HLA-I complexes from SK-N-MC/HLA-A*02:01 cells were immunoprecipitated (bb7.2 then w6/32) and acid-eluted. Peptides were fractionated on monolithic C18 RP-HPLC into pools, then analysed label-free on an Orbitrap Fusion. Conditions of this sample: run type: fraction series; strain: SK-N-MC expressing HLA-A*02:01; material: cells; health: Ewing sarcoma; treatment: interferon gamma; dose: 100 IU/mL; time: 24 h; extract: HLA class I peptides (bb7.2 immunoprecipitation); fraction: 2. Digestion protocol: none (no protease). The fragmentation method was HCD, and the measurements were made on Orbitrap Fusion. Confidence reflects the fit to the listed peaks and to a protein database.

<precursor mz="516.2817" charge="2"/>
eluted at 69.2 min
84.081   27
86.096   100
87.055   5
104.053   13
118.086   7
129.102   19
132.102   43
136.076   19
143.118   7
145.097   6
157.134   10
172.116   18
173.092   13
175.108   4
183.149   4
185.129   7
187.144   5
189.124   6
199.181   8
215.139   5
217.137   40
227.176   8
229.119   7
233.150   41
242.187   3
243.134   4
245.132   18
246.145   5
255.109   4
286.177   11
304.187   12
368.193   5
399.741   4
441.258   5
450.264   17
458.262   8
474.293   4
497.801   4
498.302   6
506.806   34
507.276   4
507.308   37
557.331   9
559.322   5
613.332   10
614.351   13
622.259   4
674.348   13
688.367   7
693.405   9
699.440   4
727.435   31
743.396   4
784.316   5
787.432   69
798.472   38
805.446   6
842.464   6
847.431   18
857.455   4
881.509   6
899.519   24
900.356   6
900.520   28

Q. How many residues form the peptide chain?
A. Residue count: 9.

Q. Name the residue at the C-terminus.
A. That is valine (V).

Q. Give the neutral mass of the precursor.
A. The value is 1030.549 Da, the product of (m/z − 1.00728) and 2.

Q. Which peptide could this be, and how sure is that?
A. MIIDRLDGV (confidence 99%)

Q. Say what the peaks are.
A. 118.086 is y1+ | 175.108 is y2+ | 559.322 is y5+ | 674.348 is y6+ | 787.432 is y7+ | 900.520 is y8+ | 245.132 is b2+ | 857.455 is b7+ | 217.137 is a2+ | 507.276 is precursor-H2O++ | 498.302 is int. IIDR | 86.096 is Imm-L/I | 104.053 is Imm-M
Likely also present: KLTDVGIATL, charge 2, m/z 515.81; its peaks: 132.102 is y1+ | 233.150 is y2+ | 242.187 is b2+ | 304.187 is y3+ | 458.262 is b4+ | 474.293 is y5+ | 557.331 is b5+ | 614.351 is b6+ | 727.435 is b7+ | 798.472 is b8+ | 899.519 is b9+